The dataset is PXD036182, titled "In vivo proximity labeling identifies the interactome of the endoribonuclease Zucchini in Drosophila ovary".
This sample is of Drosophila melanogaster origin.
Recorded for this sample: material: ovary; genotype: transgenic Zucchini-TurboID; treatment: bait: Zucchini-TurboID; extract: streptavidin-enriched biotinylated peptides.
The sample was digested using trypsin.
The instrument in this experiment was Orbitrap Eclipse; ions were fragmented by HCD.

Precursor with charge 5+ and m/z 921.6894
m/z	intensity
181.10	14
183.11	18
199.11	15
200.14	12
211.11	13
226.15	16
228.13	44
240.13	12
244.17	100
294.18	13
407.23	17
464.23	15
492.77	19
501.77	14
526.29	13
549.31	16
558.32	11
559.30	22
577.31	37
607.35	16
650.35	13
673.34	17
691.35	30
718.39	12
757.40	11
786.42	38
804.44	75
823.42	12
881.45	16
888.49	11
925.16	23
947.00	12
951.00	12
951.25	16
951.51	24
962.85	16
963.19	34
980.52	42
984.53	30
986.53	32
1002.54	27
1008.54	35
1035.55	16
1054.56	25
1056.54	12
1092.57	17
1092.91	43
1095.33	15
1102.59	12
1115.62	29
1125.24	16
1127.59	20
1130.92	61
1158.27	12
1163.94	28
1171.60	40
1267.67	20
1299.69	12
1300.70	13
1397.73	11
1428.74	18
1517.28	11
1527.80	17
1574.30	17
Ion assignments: 181.10 [internal-PT-H2O] | 199.11 [internal-PT] | 200.14 [a2] | 211.11 [b2-NH3] | 226.15 [y2-H2O] | 228.13 [b2] | 244.17 [y2] | 407.23 [y3] | 464.23 [internal-PQHT] | 492.77 [b9-H2O++] | 501.77 [b9++] | 526.29 [internal-PTLVD] | 549.31 [b10-H2O++] | 558.32 [b10++] | 577.31 [internal-PQHTI] | 607.35 [y5] | 650.35 [y11++] | 673.34 [b6-H2O] | 691.35 [b6] | 786.42 [b7-H2O] | 804.44 [b7] | 823.42 [y7] | 925.16 [y23+++] | 951.51 [y8] | 962.85 [y24+++] | 963.19 [y24+++ isotope] | 984.53 [b9-H2O] | 986.53 [y25+++] | 1002.54 [b9] | 1008.54 [y9] | 1035.55 [y26+++] | 1054.56 [y27+++] | 1092.57 [y28+++] | 1092.91 [y28+++ isotope] | 1102.59 [b29+++] | 1115.62 [b10] | 1130.92 [y29+++] | 1163.94 [y30+++] | 1171.60 [y10] | 1267.67 [y33+++] | 1299.69 [y11] | 1300.70 [y11 isotope] | 1428.74 [y12] | 1527.80 [y13]
Proposed sequence: INPQHTIPTLVDNGFALWESRAIQVYLVEKYGKTDSLYPK
Reliability: confident
Mods: none; Error: -0.2 ppm; Intensity explained: 78%; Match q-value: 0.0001; Protein match: Glutathione S-transferase D1 (GstD1, P20432); Observed mass: 4603.411 Da; Order taken from the database: I1-N2, P3-T6, P8-T9, W18-L27, T34-D35, S36-L37, P39-K40